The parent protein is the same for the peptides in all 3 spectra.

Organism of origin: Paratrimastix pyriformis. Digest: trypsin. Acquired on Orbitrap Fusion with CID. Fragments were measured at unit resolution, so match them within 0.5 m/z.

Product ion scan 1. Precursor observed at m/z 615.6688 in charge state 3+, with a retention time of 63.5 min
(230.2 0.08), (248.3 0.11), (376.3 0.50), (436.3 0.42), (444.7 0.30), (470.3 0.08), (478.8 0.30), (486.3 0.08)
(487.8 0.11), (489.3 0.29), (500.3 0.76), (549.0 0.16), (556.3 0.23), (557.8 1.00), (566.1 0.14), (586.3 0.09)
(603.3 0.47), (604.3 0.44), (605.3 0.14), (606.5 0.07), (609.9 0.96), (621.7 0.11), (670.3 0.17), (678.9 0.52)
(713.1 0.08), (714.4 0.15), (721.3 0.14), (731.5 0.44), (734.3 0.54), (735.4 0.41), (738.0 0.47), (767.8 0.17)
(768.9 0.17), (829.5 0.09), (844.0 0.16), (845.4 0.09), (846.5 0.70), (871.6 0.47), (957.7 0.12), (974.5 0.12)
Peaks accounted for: [(557.8, "b7(2+)"), (609.9, "precursor-H2O(3+)"), (500.3, "b6(2+)"), (846.5, "y5"), (734.3, "b4"), (678.9, "b9(2+)"), (376.3, "y1"), (871.6, "b5"), (603.3, "y3"), (731.5, "y4"), (436.3, "b5(2+)"), (489.3, "y2"), (556.3, "y7(2+)"), (714.4, "y4-NH3"), (974.5, "y6"), (487.8, "y6(2+)"), (621.7, "b8(2+)"), (586.3, "y3-NH3")]
Match: [TMT6plex]-EFVEHQDQNLK[TMT6plex] (secure, 99%)

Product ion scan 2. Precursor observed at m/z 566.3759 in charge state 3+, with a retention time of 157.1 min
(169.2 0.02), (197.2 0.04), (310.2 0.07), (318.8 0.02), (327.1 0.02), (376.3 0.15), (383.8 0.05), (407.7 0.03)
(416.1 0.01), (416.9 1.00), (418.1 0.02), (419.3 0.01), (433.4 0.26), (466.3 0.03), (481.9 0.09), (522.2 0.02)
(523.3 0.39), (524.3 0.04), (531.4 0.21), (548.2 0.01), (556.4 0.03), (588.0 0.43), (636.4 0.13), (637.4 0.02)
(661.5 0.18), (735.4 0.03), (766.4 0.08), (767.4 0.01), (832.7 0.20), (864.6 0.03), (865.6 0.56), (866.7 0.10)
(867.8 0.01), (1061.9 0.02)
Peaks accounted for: [(416.9, "y5(2+)"), (865.6, "b6"), (588.0, "b9(2+)"), (523.3, "y2"), (433.4, "b6(2+)"), (531.4, "b8(2+)"), (832.7, "y5"), (661.5, "b10(2+)"), (376.3, "y1"), (636.4, "y3"), (866.7, "b6 iso1"), (481.9, "b7(2+)"), (766.4, "b5"), (383.8, "b5(2+)"), (524.3, "y2 iso1"), (556.4, "b3"), (466.3, "y6(2+)"), (735.4, "y4"), (407.7, "y5-H2O(2+)"), (327.1, "b4(2+)"), (637.4, "y3 iso1"), (767.4, "b5 iso1")]
Match: [TMT6plex]-NVLPLVPVLFK[TMT6plex] (secure, 99%)

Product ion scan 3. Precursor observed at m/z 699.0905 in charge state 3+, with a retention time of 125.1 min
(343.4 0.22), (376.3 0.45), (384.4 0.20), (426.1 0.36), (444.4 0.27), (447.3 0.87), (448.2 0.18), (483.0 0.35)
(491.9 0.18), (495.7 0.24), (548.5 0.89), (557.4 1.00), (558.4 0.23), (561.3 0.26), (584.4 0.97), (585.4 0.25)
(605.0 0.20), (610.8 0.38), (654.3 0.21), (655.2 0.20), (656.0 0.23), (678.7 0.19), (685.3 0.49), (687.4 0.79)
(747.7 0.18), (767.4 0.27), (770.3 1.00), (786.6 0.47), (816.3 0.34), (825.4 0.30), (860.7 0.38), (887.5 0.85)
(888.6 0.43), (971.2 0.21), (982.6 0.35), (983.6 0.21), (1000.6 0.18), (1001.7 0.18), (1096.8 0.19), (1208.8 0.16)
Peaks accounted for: [(557.4, "b3 or y8(2+)"), (770.3, "y12(2+)"), (584.4, "y3"), (548.5, "b8(2+)"), (447.3, "y2"), (887.5, "y6"), (685.3, "y4"), (786.6, "y5"), (376.3, "y1"), (888.6, "y6 iso1"), (860.7, "b14(2+)"), (483.0, "b7-H2O(2+)"), (982.6, "b7"), (825.4, "b13(2+)"), (444.4, "y6(2+)"), (767.4, "b5"), (585.4, "y3 iso1"), (343.4, "y4(2+) or b1"), (983.6, "b7 iso1"), (654.3, "b4"), (605.0, "b9(2+)"), (384.4, "b5(2+)"), (448.2, "y2 iso1"), (1000.6, "y7"), (491.9, "b7(2+) or y7-H2O(2+)"), (747.7, "b12-H2O(2+)"), (1208.8, "b9")]
Match: [TMT6plex]-LVDPLTNLITTTHAK[TMT6plex] (secure, 99%)

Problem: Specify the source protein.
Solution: AP-3 complex subunit delta (PAPYR_1973, A0ABQ9YMM5).

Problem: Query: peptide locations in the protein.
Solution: NVLPLVPVLFK (243-253), LVDPLTNLITTTHAK (287-301), EFVEHQDQNLK (331-341).

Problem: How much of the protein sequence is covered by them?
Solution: 4% of the sequence (37 out of 915 residues).